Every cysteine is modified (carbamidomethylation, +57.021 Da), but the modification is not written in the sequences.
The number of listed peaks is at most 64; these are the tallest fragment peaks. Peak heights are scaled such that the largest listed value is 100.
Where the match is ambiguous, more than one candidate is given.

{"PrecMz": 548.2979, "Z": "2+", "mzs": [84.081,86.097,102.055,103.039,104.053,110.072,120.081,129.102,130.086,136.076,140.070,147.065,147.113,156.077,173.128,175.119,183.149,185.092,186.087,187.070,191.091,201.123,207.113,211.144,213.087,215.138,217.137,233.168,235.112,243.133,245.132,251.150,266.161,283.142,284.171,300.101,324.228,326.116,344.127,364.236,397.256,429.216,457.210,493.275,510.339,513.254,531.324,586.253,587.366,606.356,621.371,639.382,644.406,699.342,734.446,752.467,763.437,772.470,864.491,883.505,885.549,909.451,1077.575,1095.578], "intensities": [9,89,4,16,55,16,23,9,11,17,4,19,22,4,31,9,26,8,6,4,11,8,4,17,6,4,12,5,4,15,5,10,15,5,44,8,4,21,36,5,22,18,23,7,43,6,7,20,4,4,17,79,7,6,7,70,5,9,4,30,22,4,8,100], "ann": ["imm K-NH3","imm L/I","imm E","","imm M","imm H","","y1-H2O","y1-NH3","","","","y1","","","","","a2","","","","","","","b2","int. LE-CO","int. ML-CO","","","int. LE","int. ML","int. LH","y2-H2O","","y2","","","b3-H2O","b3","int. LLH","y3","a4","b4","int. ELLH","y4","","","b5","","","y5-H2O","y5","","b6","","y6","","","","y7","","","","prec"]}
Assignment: [Gln->pyro-Glu]-QTMLELLHK (0.99)
Modified residues: cyclisation to pyroglutamate on the N-terminus; Theoretical neutral mass: 1094.5794 Da; Precursor mass error: +1.7 ppm; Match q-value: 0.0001

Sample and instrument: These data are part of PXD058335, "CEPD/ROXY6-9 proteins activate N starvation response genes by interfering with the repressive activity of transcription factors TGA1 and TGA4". The sample is from Arabidopsis thaliana. Conditions of this sample: strain: Col-0; material: root; treatment: biotin 150 µM, 1 h; extract: streptavidin pull-down of biotinylated proteins. The protein sample was treated with trypsin for digestion. The mass spectrometer was Q Exactive HF. Multiply charged fragments may be listed at their singly charged m/z, since the data were charge-deconvoluted.